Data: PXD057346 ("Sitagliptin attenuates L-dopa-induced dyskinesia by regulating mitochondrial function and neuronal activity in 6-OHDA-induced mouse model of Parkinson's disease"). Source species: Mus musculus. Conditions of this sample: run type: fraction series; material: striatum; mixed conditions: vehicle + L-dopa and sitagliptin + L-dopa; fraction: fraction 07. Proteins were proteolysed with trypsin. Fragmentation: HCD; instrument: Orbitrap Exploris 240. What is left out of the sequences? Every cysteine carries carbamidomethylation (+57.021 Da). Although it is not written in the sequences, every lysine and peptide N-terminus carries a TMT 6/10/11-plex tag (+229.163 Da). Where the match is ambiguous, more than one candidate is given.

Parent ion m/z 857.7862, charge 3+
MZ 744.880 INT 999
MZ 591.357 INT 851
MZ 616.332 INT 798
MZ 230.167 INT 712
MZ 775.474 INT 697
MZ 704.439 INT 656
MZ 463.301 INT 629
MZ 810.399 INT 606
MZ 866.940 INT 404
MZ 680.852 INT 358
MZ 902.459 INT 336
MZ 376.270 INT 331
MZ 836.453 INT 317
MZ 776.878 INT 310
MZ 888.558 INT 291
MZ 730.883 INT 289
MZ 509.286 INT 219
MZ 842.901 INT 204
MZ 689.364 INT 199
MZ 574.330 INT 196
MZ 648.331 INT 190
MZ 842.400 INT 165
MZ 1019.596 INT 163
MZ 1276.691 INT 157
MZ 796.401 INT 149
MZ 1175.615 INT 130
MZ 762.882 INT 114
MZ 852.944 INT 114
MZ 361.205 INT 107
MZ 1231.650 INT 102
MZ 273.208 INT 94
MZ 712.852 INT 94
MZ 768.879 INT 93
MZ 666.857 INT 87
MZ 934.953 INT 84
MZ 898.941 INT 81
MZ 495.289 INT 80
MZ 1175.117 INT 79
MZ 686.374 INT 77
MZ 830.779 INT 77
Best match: MSM[+15.9949]KEVDEQMLAIQSK (prob. 0.75); else M[+15.9949]SMKEVDEQMLAIQSK (prob. 0.20)
The site of the modification is ambiguous.
Protein match: Tubulin beta-3 chain (Tubb3, Q9ERD7)
Position in protein: 321-336
Neutral mass: 2570.337 Da
Marked peaks (first sequence):
MZ 744.880 INT 999 (n/a)
MZ 591.357 INT 851 (y3)
MZ 616.332 INT 798 (n/a)
MZ 230.167 INT 712 (whole tag)
MZ 775.474 INT 697 (y5)
MZ 704.439 INT 656 (y4)
MZ 463.301 INT 629 (y2)
MZ 810.399 INT 606 (n/a)
MZ 866.940 INT 404 (n/a)
MZ 680.852 INT 358 (n/a)
MZ 902.459 INT 336 (n/a)
MZ 376.270 INT 331 (y1)
MZ 836.453 INT 317 (precursor-CH4SO^3)
MZ 776.878 INT 310 (b9^2)
MZ 888.558 INT 291 (y6)
MZ 730.883 INT 289 (n/a)
MZ 509.286 INT 219 (n/a)
MZ 842.901 INT 204 (b10^2 iso1)
MZ 689.364 INT 199 (n/a)
MZ 574.330 INT 196 (y8^2)
MZ 648.331 INT 190 (b7^2)
MZ 842.400 INT 165 (b10^2)
MZ 1019.596 INT 163 (y7)
MZ 1276.691 INT 157 (y9)
MZ 796.401 INT 149 (n/a)
MZ 1175.615 INT 130 (n/a)
MZ 762.882 INT 114 (n/a)
MZ 852.944 INT 114 (n/a)
MZ 361.205 INT 107 (b1)
MZ 1231.650 INT 102 (b7-CH4SO)
MZ 273.208 INT 94 (n/a)
MZ 712.852 INT 94 (b8^2)
MZ 768.879 INT 93 (n/a)
MZ 666.857 INT 87 (n/a)
MZ 934.953 INT 84 (n/a)
MZ 898.941 INT 81 (b11^2)
MZ 495.289 INT 80 (n/a)
MZ 1175.117 INT 79 (n/a)
MZ 686.374 INT 77 (n/a)
MZ 830.779 INT 77 (n/a)